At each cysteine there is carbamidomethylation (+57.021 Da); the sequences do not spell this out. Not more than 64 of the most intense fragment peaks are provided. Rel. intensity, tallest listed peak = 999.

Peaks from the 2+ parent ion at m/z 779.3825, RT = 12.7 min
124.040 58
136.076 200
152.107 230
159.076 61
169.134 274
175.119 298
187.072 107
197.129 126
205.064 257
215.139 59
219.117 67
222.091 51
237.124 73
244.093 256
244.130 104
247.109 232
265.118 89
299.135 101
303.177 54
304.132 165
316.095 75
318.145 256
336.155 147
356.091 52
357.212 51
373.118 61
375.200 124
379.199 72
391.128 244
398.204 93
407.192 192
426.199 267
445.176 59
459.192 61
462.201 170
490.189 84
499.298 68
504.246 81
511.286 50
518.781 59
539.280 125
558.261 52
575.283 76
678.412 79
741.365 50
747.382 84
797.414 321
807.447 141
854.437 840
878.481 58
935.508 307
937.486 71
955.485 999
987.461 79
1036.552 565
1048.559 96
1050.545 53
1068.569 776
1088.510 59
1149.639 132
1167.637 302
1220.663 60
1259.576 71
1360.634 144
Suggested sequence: GEGM(ox)VLTGPK(cr)EAER (firm, 99%)
Molecular formula: C65H108N18O24S | Calculated monoisotopic mass: 1556.7505 Da | Share of listed intensity explained: 52% | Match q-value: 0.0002 | Organism: Escherichia coli | Observed mass: 1556.750 Da | Order not fixed by the main ion series: G1-E2, P9-K10, A12-E13
Fragment ions: a2 = 159.076, y1 = 175.119, b2 = 187.072, internal-LT-18 = 197.129, internal-GM(ox) = 205.064, internal-LT = 215.139, b3 = 244.093, internal-GM(ox)V = 304.132, b4-18 = 373.118, y3 = 375.200, b4 = 391.128, b5-64 = 426.199, y4 = 504.246, b6-64 = 539.280, precursor-64^2 = 747.382, y6 = 797.414, y7 = 854.437, y8 = 955.485, y9 = 1068.569, y10 = 1167.637

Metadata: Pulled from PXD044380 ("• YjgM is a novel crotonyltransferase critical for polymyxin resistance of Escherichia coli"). The material is from Escherichia coli. Experimental condition: material: whole-cell protein; genotype: wild type; extract: crotonyl-lysine peptide enrichment. The proteins underwent trypsin digestion. Instrument used: Q Exactive. Fragmentation used: HCD.